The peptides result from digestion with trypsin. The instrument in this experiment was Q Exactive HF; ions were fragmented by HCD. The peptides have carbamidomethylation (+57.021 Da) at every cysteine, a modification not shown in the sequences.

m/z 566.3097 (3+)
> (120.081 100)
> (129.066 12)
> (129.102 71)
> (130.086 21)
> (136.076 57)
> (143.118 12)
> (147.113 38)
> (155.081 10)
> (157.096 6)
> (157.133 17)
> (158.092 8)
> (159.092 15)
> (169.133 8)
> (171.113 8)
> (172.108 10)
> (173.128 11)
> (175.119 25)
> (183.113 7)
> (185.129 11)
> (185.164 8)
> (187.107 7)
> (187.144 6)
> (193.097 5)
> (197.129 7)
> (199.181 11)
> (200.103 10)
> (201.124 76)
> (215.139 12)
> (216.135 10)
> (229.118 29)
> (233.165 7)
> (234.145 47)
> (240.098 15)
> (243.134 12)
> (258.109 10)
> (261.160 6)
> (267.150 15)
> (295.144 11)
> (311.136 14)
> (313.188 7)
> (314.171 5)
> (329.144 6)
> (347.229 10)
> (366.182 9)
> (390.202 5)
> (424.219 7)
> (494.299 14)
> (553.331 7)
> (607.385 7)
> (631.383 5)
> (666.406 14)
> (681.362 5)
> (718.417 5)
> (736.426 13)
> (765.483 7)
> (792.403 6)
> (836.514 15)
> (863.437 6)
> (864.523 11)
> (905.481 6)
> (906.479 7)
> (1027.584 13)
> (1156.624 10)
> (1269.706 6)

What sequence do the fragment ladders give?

Neutral precursor mass: 1695.907 Da, from m/z 566.3097 at charge 3+.

Start at 19.018 (water plus a proton) and follow the y series from the C-terminus:
y1 147.113: +128.095 = K
y2 234.145: +87.032 = S
y3 347.229: +113.084 = L/I
y4 494.299: +147.070 = F
y5 607.385: +113.086 = L/I
y6 736.426: +129.041 = E
y7 864.523: +128.097 = K
y8 1027.584: +163.061 = Y
y9 1156.624: +129.040 = E
y10 1269.706: +113.082 = L/I
From the last y ion to the whole peptide (MH+): 427.21 = residues left unassigned

What the steps support is <gap 427.21>LEYKELFLSK; they leave the rest open. Leu and Ile weigh the same, so both are written L.

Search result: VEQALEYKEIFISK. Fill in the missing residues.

- VEQA: calculated 427.207, observed 427.21
Whole peptide: calculated 1695.908 Da, measured 1695.907.

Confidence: 99%
Labelled peaks: {"120.081": "imm. F", "129.102": "y1-H2O", "130.086": "y1-NH3", "136.076": "imm. Y", "147.113": "y1", "157.133": "int(AL-CO)", "172.108": "int(QA-CO)", "185.129": "int(AL)", "200.103": "int(QA)", "201.124": "a2", "215.139": "int(LE-CO)", "216.135": "y2-H2O", "229.118": "b2", "233.165": "int(IF-CO)", "234.145": "y2", "240.098": "int(EQ-H2O)", "243.134": "int(LE)", "258.109": "int(EQ)", "261.160": "int(IF)", "311.136": "int(EQA-H2O)", "313.188": "int(QAL)", "314.171": "int(ALE)", "329.144": "int(EQA)", "347.229": "y3", "390.202": "int(EIF)", "494.299": "y4", "607.385": "y5", "718.417": "y6-H2O", "736.426": "y6", "864.523": "y7", "1027.584": "y8", "1156.624": "y9", "1269.706": "y10"}